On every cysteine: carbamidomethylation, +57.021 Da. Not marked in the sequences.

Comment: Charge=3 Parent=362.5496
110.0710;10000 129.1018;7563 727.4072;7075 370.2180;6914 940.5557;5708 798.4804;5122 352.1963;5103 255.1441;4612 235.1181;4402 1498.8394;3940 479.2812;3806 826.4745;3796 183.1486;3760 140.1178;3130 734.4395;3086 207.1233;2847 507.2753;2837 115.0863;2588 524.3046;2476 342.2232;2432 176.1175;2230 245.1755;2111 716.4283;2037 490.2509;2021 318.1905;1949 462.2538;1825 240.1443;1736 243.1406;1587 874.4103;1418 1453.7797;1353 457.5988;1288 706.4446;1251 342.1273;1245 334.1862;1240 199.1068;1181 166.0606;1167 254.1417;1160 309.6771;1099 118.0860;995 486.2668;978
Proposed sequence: RVNHKVPHV, probability 0.99
Backbone bonds with an ion: 6 of 8; Observed mass: 1084.627 Da; Residues whose order the peaks leave open: R1-N3
Assignments: 110.07 [imm(H)] | 118.09 [y1] | 254.14 [b4 2+] | 255.14 [y2] | 309.68 [b5-NH3 2+] | 318.19 [b5 2+] | 334.19 [y3-H2O] | 342.22 [a3] | 352.20 [y3] | 370.22 [b3] | 479.28 [a4] | 490.25 [b4-NH3] | 507.28 [b4] | 706.44 [a6] | 734.44 [b6]

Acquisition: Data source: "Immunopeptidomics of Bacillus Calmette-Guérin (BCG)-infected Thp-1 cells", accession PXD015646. The sample: organism: Homo sapiens infected with Mycobacterium bovis BCG; strain: THP-1; material: macrophage-like cells (PMA-differentiated); treatment: infection with BCG-GFP; extract: HLA class I-bound peptides (W6/32 immunoprecipitation); fraction: pooled odd HPLC fractions. No enzymatic digestion preceded the measurement of these peptides. Mass spectrometer: Orbitrap Fusion Lumos.